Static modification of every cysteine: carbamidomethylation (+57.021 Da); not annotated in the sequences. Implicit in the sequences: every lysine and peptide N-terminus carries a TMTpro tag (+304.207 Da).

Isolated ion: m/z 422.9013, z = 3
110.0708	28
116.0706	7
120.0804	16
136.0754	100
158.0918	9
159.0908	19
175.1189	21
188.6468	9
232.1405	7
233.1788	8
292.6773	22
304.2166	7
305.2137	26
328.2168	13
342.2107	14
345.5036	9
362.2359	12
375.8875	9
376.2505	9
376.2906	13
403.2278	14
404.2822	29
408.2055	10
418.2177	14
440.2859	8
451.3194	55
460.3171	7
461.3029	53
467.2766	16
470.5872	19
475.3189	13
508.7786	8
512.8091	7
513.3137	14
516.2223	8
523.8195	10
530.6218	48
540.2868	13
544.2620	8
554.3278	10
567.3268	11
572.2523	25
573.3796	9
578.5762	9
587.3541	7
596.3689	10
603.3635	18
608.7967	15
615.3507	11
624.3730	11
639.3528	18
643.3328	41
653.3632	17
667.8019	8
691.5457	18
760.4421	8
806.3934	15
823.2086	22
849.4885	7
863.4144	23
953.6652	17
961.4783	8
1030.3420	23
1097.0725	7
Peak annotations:
136.08: Imm-Y
158.09: y1-NH3+
159.09: Imm-W
175.12: y1+
232.14: y2+
305.21: intact tag
376.29: a1+
404.28: b1+
418.22: y3+
461.30: b2+
544.26: y5+
596.37: a3+
624.37: b3+
643.33: y6+
806.39: y7+
863.41: y8+
Best candidate: VGYVS(-18.01)GWGR
Estimated confidence: good, 85%
Other contenders: none of these (speculative, 15%)
Formula: C53[13C]7H88N14[15N]2O14 | Bond coverage: 7 of 8 | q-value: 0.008 | Protein's organism: Homo sapiens | Measured neutral mass: 1265.682 Da | Order not fixed by the main ion series: S5-G6

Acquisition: Origin (species): Homo sapiens. The sample: run type: fraction series; material: spinal cord tissue; extract: high-pH reversed-phase peptide fraction; fraction: 06. The sample was digested using trypsin. Acquisition: HCD on Orbitrap Astral.